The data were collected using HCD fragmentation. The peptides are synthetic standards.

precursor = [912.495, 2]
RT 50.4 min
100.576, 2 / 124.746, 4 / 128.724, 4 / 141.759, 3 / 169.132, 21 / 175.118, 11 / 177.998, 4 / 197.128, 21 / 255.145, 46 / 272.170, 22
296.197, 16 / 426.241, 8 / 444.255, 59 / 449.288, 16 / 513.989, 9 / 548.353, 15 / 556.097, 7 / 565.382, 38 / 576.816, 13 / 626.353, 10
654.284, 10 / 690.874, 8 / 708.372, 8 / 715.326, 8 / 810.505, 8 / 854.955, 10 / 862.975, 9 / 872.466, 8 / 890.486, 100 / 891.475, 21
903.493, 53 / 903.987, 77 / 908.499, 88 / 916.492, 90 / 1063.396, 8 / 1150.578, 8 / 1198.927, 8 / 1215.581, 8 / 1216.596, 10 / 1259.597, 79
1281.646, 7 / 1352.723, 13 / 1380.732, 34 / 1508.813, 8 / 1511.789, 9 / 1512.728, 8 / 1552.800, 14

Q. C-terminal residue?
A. R = arginine.

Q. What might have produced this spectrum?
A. VPVLRPMDLMVEATPR
Probability: 99%

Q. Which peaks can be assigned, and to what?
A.
169.132  a2
175.118  y1
197.128  b2
255.145  y2-NH3
272.170  y2
296.197  b3
426.241  y4-H2O
444.255  y4
548.353  b5-NH3
565.382  b5
576.816  b10++
626.353  b11++
690.874  b12++
890.486  b8-H2O
891.475  b8-NH3
903.493  precursor-H2O++
903.987  precursor-NH3++
908.499  b8
916.492  y8
1259.597  y11
1380.732  b12
1511.789  y13-NH3
1552.800  b14

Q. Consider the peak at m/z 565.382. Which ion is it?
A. m/z 565.382 is labelled b5, which refers to the first 5 residues (VPVLR), charge 1+.